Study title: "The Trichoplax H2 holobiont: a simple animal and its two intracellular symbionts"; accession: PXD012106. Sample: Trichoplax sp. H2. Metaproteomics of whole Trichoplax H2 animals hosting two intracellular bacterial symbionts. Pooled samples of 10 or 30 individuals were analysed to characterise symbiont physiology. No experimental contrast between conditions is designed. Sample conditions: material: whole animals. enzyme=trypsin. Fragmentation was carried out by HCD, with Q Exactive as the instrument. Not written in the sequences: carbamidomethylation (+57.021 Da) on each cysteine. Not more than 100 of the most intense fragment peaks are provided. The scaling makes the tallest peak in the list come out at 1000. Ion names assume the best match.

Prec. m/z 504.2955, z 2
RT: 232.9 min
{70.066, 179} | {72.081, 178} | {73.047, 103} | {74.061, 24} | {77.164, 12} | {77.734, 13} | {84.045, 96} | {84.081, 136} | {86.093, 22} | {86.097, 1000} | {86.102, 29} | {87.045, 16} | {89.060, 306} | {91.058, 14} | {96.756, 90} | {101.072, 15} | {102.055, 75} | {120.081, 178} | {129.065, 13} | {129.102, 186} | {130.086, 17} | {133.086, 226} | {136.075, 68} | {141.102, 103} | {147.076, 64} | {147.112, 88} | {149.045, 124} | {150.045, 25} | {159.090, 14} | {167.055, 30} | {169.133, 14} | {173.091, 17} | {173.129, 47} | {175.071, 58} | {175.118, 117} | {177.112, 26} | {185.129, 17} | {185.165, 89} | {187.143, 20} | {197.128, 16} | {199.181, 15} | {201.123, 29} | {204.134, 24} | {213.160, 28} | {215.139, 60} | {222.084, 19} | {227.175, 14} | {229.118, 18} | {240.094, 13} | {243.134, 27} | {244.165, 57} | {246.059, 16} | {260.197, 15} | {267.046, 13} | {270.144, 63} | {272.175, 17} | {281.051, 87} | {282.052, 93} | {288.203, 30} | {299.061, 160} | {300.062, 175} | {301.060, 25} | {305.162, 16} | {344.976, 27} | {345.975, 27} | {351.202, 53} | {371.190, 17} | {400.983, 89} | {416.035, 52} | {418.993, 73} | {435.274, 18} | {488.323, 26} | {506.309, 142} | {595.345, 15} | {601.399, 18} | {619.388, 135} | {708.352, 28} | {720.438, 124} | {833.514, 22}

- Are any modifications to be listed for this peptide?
  No modification to report.

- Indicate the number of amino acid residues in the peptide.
  9 residues in total.

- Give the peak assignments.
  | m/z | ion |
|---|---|
| 74.061 | imm(T) |
| 86.097 | imm(L/I) |
| 120.081 | imm(F) |
| 147.076 | a2 |
| 175.071 | b2 |
| 175.118 | y1 |
| 270.144 | b3-H2O |
| 305.162 | y2-NH3 |
| 371.190 | b4-H2O |
| 435.274 | y3 |
| 506.309 | y4 |
| 619.388 | y5 |
| 720.438 | y6 |
| 833.514 | y7 |

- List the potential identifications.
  {"SSLTLALFR": 0.99}

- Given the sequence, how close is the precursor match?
  Taking 504.2978 as the calculated m/z, the error equals -4.6 ppm.

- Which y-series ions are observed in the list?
  y1, y3, y4, y5, y6 and y7.